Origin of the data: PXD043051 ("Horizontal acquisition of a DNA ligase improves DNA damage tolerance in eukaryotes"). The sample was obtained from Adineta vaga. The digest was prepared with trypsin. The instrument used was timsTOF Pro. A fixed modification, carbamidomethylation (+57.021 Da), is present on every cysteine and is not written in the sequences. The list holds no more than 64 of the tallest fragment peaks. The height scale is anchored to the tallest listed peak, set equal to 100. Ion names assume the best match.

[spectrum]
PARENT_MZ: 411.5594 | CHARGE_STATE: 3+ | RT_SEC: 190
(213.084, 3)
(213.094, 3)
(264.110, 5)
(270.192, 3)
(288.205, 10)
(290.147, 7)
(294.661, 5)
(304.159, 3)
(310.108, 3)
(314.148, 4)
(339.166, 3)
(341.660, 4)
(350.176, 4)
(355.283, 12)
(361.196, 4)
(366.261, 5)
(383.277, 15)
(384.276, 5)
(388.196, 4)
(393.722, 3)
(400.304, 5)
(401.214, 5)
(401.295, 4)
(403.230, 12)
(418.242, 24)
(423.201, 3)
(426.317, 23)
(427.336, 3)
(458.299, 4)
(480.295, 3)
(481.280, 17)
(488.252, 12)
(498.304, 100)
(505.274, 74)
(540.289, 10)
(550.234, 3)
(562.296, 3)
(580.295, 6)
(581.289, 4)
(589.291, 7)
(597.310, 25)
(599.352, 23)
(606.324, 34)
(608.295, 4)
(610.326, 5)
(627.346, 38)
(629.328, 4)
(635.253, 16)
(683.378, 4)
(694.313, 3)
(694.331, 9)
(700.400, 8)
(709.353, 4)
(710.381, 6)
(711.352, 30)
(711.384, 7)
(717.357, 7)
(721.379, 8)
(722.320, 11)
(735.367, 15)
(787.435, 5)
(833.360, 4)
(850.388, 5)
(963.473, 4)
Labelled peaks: 270.192 [b2]; 290.147 [y2]; 294.661 [y5-H2O++]; 355.283 [a3]; 383.277 [b3]; 401.214 [y3-NH3]; 418.242 [y3]; 480.295 [b4-H2O]; 481.280 [b4-NH3]; 488.252 [y4-NH3]; 498.304 [b4]; 505.274 [y4]; 589.291 [y5-NH3]; 599.352 [a5]; 606.324 [y5]; 610.326 [b5-NH3]; 627.346 [b5]; 710.381 [b6-H2O]; 717.357 [y6-H2O]; 735.367 [y6]; 833.360 [y7-NH3]; 850.388 [y7]; 963.473 [y8]
Suggested sequence: RIIDETSKDR (99%)
Elemental formula: C50H89N17O19
Monoisotopic mass: 1231.6521 Da
Precursor mass error: +3.5 ppm
Matched intensity: 60%
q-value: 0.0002
Stretches of unproven order: R1-I2, D9-R10